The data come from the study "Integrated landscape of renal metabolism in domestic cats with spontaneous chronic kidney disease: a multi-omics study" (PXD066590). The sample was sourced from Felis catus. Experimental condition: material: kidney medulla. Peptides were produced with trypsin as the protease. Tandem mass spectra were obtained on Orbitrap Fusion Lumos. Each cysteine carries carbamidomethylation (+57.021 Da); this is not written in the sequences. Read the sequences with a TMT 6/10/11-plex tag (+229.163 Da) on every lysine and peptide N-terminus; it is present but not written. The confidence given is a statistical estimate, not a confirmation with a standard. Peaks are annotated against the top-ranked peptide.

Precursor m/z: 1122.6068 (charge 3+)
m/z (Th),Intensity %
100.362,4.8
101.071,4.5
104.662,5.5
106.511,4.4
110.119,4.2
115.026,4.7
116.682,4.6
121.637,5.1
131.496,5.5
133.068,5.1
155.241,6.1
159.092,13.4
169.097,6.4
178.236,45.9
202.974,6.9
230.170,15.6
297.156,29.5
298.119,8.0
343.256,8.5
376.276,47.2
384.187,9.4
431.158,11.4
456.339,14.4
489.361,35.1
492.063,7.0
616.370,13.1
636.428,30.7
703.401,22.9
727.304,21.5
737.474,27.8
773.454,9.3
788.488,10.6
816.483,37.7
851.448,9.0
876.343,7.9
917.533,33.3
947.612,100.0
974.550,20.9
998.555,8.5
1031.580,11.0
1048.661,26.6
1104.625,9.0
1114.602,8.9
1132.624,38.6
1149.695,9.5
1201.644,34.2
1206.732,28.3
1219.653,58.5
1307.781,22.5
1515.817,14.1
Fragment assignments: {"y1": 376.276, "y2": 489.361, "y3": 636.428, "y4": 737.474, "y6": 947.612, "y7": 1048.661, "y9": 1206.732, "y10": 1307.781, "b1": 343.256, "b2": 456.339, "b3": 616.370, "b4": 703.401, "b5": 816.483, "b6": 917.533, "b7": 974.550, "b8": 1031.580, "b9": 1132.624, "b10": 1219.653, "b13": 1515.817, "b9-H2O": 1114.602, "b10-H2O": 1201.644, "a5": 788.488, "a9": 1104.625, "int PA": 169.097, "int PAQ": 297.156, "int SPAQ": 384.187, "int WED": 431.158, "int PAQWED": 727.304, "imm Q": 101.071, "imm W": 159.092, "whole tag": 230.170}
Sequences that fit: {"LLCSITGGTSPAQWEDITGTTPLTFIK": "99%"}
Modified residues: only the fixed ones; Theoretical neutral mass: 3364.7994 Da; Backbone bonds with an ion: 19 of 26; Observed mass: 3364.799 Da; Order not shown by the fragments: P11-Q13, W14-I17, G19-T20, P22-L23